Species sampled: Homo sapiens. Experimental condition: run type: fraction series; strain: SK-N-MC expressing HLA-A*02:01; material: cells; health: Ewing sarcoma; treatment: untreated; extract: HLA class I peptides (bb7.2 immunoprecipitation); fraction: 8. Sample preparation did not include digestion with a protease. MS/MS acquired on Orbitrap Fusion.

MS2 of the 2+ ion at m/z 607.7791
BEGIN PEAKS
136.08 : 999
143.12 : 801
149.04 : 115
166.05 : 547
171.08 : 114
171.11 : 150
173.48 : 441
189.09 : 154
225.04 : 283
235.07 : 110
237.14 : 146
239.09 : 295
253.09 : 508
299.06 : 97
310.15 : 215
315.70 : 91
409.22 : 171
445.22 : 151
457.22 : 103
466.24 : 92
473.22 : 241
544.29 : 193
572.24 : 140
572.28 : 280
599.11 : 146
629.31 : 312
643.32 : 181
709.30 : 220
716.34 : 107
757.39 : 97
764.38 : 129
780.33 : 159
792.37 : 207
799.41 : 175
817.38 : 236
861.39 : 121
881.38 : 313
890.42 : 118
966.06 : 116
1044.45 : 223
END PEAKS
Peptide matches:
- GLYTAHVGYSM[Oxidation]	confident, 99%
Modified residues: oxidation on M11 | Chemical formula: C54H79N13O17S | Species: Homo sapiens
Peaks accounted for:
mz,ion
166.05,y1+
253.09,y2+
572.24,y5+
709.30,y6+
780.33,y7+
881.38,y8+
1044.45,y9+
171.11,b2+
643.32,b6+
799.41,b8+
189.09,y2-CH4SO+
235.07,y2-H2O+
716.34,y7-CH4SO+
817.38,y8-CH4SO+
143.12,a2+
237.14,int. HV
310.15,int. TAH
409.22,int. TAHV
457.22,int. HVGY
473.22,int. YTAH
136.08,imm. Y